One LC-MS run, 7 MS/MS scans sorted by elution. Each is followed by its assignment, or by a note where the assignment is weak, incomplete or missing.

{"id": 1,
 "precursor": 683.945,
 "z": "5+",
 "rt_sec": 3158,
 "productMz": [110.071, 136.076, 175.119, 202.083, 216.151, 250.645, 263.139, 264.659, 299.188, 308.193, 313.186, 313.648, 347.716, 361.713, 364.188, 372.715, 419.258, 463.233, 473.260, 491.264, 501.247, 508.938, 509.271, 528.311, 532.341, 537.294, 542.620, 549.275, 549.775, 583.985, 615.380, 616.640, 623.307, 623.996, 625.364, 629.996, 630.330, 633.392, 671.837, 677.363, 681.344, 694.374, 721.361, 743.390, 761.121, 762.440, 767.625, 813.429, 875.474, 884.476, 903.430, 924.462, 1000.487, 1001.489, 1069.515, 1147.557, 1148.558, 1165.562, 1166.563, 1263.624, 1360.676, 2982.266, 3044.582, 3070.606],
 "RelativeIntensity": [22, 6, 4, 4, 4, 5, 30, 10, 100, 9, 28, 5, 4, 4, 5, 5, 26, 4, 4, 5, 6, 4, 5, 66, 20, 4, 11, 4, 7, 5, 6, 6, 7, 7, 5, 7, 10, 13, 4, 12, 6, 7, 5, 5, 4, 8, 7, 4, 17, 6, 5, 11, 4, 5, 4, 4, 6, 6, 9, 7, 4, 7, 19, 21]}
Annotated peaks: y1 at 175.119; y5 at 677.363; y12++ at 924.462; y12+++ at 616.640; y15+++ at 721.361; y18++ at 1263.624; b1 at 419.258; b2 at 532.341; b3 at 633.392; b4 at 762.440; y12-H3PO4++ at 875.474; b3-H2O at 615.380; immonium H at 110.071; immonium Y at 136.076
What it could be:
* [TMTpro]-NLTEQNSYSNIPHEGK[TMTpro]HT[Phospho]PLYER: 90%

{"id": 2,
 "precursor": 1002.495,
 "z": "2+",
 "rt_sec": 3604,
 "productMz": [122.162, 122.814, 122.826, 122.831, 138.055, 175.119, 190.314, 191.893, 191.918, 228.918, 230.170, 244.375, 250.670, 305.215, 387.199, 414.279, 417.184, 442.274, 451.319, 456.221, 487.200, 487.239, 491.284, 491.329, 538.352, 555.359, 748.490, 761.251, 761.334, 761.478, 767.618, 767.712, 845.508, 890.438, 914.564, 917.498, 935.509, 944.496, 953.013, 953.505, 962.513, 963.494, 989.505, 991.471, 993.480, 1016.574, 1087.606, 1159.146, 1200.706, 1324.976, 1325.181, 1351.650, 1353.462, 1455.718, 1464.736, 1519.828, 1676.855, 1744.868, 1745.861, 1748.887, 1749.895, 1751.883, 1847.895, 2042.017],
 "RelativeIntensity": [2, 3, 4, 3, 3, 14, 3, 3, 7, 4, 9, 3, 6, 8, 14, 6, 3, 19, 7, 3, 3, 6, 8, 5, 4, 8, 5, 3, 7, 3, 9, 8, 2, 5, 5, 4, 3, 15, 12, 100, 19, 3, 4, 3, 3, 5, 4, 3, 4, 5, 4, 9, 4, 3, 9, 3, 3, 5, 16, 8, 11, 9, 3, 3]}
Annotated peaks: y1 at 175.119; y3 at 387.199; b1 at 442.274; b2 at 555.359; b6 at 917.498; b7 at 1016.574; b8 at 1087.606; y4-H3PO4 at 456.221; y8-H3PO4 at 890.438; y9-H3PO4 at 989.505; y13-H3PO4 at 1351.650; y14-H3PO4 at 1464.736; a1 at 414.279; parent-H3PO4++ at 953.505; parent-H2O++ at 993.480; whole tag at 305.215
What it could be:
* [TMTpro]-HLSSSTVAISYS[Phospho]PDR: 95%

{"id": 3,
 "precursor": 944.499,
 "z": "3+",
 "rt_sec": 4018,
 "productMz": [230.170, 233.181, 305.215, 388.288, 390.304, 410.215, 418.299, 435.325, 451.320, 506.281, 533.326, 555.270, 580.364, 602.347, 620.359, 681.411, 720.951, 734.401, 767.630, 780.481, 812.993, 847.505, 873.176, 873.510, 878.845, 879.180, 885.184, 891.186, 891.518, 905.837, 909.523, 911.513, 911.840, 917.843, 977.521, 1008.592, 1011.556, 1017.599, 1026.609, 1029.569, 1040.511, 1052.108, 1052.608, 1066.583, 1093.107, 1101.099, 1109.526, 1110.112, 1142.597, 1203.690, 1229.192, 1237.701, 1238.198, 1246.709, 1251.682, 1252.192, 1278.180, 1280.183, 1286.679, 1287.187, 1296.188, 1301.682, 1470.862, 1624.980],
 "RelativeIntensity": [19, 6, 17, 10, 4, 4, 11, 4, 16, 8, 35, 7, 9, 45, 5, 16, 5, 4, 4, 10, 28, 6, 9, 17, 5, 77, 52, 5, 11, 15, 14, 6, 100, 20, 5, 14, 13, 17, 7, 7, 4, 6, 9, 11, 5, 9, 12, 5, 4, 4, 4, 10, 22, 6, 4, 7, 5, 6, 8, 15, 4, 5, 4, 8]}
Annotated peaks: y1 at 451.320; y2 at 580.364; y3 at 681.411; y4 at 780.481; y5 at 909.523; y6 at 1008.592; y7++ at 720.951; y9 at 1624.980; y9++ at 812.993; y13++ at 1066.583; b1 at 418.299; b2 at 533.326; b6 at 1040.511; y5-H2O at 891.518; y10-H3PO4++ at 847.505; y13-H3PO4++ at 1017.599; y14-H3PO4++ at 1101.099; b3-H3PO4 at 602.347; b7-H3PO4 at 1109.526; b7-H3PO4++ at 555.270; b12-H3PO4++ at 977.521; a1 at 390.304; parent-H3PO4+++ at 911.840; whole tag at 305.215
What it could be:
* [TMTpro]-LDS[Phospho]PSRS[Phospho]PSK[TMTpro]VEVTEK[TMTpro]: 95%

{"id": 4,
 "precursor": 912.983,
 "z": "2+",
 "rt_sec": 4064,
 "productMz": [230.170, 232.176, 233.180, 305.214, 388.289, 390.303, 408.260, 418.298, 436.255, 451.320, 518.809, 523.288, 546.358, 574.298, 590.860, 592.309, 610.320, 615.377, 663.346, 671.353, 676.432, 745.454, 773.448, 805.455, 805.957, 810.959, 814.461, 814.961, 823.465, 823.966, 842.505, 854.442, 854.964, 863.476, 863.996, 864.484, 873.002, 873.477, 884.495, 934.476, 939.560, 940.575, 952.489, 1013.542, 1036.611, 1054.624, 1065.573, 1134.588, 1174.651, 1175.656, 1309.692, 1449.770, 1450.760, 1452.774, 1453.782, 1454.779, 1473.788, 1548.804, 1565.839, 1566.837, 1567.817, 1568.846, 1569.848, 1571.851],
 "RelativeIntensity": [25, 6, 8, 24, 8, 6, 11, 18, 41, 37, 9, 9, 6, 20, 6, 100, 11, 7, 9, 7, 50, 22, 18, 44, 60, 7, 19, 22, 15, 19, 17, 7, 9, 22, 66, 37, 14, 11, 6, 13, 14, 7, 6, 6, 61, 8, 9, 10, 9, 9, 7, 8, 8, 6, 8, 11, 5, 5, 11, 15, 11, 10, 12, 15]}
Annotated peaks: y1 at 451.320; y6 at 884.495; y7 at 1013.542; b1 at 418.298; b2 at 546.358; y10-H3PO4 at 1309.692; b3-H3PO4 at 615.377; a1 at 390.303; parent-H3PO4++ at 863.996; whole tag at 305.214
What it could be:
* [TMTpro]-IQS[Phospho]VETSASSK[TMTpro]: 90%

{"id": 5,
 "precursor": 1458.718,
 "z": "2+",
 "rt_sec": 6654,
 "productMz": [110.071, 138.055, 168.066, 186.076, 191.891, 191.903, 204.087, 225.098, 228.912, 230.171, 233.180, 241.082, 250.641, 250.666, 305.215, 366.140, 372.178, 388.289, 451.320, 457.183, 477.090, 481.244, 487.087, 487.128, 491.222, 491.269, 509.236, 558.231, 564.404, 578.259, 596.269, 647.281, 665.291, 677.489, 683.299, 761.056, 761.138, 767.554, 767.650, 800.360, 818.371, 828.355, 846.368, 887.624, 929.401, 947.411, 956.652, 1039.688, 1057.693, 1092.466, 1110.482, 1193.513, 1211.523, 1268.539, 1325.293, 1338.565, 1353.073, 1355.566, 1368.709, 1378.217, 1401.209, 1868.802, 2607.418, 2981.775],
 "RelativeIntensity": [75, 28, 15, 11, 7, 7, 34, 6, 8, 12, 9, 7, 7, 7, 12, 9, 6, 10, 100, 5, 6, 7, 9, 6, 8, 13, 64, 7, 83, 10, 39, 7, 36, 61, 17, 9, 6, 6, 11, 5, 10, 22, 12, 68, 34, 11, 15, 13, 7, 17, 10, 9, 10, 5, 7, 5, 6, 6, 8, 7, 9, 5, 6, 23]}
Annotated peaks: y1 at 451.320; y2 at 564.404; y3 at 677.489; y5 at 887.624; b3 at 372.178; b4 at 509.236; b5 at 596.269; b6 at 683.299; b7 at 846.368; b8 at 947.411; b9 at 1110.482; b10 at 1211.523; b11 at 1268.539; b12 at 1355.566; y6-H3PO4 at 956.652; y7-H3PO4 at 1057.693; b2-H2O at 241.082; b4-H2O at 491.222; b5-H2O at 578.259; b6-H2O at 665.291; b7-H2O at 828.355; b8-H2O at 929.401; b9-H2O at 1092.466; b10-H2O at 1193.513; a4 at 481.244; a7 at 818.371; internal HS at 225.098; immonium H at 110.071; whole tag at 305.215
What it could be:
* [Acetyl]-TDIHSSYTYTGSM[Oxidation]TSATS[Phospho]PIILK[TMTpro]: 90%

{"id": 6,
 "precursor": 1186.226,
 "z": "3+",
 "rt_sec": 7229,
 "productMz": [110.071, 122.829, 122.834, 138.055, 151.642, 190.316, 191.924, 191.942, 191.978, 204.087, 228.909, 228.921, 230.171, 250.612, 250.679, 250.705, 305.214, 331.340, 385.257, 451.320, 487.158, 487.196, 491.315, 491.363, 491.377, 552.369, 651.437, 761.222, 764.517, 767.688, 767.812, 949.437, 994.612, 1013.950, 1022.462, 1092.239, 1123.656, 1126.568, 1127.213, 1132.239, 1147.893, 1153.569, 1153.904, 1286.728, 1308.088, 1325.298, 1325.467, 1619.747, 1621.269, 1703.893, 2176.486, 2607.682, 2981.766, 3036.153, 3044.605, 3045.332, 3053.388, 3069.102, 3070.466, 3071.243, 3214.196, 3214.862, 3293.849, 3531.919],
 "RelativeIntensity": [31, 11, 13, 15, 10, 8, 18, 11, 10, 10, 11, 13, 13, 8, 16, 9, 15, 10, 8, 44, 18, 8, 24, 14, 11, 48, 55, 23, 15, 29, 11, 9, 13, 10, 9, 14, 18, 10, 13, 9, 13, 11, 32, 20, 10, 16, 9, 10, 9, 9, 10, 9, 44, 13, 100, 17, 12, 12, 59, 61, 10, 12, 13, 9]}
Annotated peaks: y1 at 451.320; y2 at 552.369; y3 at 651.437; y4 at 764.517; y6 at 994.612; y7 at 1123.656; y8 at 1286.728; parent-H3PO4+++ at 1153.569; immonium H at 110.071; whole tag at 305.214; parent-H3PO4+++ 13C at 1153.904
What it could be:
* [TMTpro]-RGSM[Oxidation]FY[Phospho]DEDGDLAHEFYEETIVTK[TMTpro]: 60%
* [TMTpro]-RGS[Phospho]M[Oxidation]FYDEDGDLAHEFYEETIVTK[TMTpro]: 25%
* [TMTpro]-RGSM[Oxidation]FYDEDGDLAHEFY[Phospho]EETIVTK[TMTpro]: 10%

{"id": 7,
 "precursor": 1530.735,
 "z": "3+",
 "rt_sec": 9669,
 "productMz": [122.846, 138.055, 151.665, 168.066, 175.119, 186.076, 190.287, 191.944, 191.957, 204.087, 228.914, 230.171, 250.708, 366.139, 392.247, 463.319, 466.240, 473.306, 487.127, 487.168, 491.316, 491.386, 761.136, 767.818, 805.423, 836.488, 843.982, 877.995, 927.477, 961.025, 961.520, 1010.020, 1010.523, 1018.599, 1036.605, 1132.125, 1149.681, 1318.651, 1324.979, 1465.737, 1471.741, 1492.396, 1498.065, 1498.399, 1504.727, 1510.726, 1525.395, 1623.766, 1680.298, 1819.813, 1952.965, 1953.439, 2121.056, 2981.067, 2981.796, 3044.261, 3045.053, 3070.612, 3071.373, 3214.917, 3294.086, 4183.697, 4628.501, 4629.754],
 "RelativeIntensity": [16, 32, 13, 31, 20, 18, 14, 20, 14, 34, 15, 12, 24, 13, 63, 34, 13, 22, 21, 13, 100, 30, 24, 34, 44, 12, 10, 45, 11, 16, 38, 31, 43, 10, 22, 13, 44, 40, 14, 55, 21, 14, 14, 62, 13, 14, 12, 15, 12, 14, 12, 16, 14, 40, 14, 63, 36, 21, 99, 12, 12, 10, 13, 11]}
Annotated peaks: y1 at 175.119; y3 at 466.240; y6 at 805.423; y8 at 961.520; y11 at 1318.651; y15 at 1819.813; b1 at 392.247; b2 at 491.316; b5 at 836.488; b7 at 1036.605; b8 at 1149.681; y25-NH3 at 3044.261; b2-H2O at 473.306; b7-H2O at 1018.599; b14-H3PO4++ at 877.995; b16-H3PO4++ at 1010.020; a2 at 463.319; parent-H3PO4+++ at 1498.065; b16-H3PO4++ 13C at 1010.523; parent-H3PO4+++ 13C at 1498.399
What it could be:
* [TMTpro]-SVPTFTVIPEGPRS[Phospho]PS[Phospho]PLMVVDNEEEPMEGVPLEQYR: 90%

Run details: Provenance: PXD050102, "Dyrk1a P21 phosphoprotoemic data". Origin (species): Mus musculus. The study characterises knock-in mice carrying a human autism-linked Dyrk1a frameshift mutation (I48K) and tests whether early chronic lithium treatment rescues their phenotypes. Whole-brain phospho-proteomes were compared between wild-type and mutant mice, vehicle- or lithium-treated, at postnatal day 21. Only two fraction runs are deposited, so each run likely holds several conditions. Recorded for this sample: material: whole brain; time: postnatal day 21; extract: phosphopeptide immunoaffinity enrichment. Proteins were subjected to digestion with trypsin. The instrument was Orbitrap Fusion, and the fragmentation method was HCD.